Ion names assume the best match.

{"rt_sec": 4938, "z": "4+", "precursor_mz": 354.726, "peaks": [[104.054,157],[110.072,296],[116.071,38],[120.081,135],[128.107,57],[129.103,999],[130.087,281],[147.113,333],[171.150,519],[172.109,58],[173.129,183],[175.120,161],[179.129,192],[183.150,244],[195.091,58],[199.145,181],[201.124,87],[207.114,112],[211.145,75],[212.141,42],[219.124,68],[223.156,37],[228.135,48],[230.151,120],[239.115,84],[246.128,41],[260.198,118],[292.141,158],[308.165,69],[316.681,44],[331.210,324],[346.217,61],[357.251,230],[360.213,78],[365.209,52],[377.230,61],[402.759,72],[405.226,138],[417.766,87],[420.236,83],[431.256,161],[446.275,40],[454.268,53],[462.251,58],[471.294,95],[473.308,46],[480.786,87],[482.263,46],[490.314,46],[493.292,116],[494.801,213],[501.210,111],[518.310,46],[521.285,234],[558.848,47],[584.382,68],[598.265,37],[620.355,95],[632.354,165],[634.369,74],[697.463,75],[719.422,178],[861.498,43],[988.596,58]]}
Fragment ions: y1 +K (147.113) | y2 +I (260.198) | y3 +P (357.251) | y3++ (179.129) | y4 +N (471.294) | y5 +I (584.382) | y6 +I (697.463) | y7++ +H (417.766) | y8++ +G (446.275) | y9 +P (988.596) | y9++ (494.801) | y10++ +K (558.848) | b2 +VV (199.145) | b7 (719.422) | b7++ (360.213) | y1-H2O (129.103) | y1-NH3 (130.087) | y4-NH3 (454.268) | a2 (171.150) | int(PGH) (292.141) | int(PGHI) (405.226) | int(KPGH) (420.236) | int(PGHII) (518.310) | int(PGHIIN) (632.354) | imm(H) (110.072)
Top candidate: VVTKPGHIINPIK (confidence 99%)
Modifications: none | Calculated monoisotopic mass: 1414.8660 Da | Intensity explained: 57% | Bond coverage: 11 of 12

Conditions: Biological source: Homo sapiens. Sample conditions: material: cell line; strain: A2780. The protease here was trypsin. Fragmentation = HCD.